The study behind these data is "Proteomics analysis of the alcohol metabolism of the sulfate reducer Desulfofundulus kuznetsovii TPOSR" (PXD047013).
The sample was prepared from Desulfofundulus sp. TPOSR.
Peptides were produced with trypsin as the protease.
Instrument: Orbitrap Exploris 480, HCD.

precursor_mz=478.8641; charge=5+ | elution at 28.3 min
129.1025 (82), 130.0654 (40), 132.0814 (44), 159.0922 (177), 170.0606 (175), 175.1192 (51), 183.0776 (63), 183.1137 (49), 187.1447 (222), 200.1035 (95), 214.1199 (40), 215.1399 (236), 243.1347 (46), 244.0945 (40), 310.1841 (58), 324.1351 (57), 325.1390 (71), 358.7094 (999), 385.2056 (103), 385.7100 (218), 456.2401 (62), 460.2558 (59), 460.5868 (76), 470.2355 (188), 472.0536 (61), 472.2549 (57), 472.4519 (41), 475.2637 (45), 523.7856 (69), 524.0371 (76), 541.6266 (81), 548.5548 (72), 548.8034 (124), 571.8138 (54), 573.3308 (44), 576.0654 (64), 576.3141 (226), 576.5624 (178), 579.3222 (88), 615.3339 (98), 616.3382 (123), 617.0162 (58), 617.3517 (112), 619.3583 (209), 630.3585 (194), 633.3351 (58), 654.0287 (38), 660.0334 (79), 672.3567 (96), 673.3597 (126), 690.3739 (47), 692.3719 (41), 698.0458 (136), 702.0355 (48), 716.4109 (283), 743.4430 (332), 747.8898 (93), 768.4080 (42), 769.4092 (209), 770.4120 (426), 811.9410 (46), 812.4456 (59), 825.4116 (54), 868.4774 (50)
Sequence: AQVNEILKDIGREYKGTSNVR, confident
Molecular formula: C102H172N32O34
Calculated monoisotopic mass: 2389.2714 Da
Share of listed intensity explained: 19%
Stretches of unproven order: A1-Q2, I10-K15, S18-V20
Annotated peaks: 175.1192: y1+ | 475.2637: y4+ | 576.3141: y5+ | 633.3351: y6+ | 690.3739: y12++ | 460.5868: y12+++ | 747.8898: y13++ | 811.9410: y14++ | 541.6266: y14+++ | 868.4774: y15++ | 579.3222: y15+++ | 617.0162: y16+++ | 660.0334: y17+++ | 698.0458: y18+++ | 200.1035: b2+ | 183.0776: b2-NH3+ | 617.3517: y16+++ 13C | 812.4456: y14++ 13C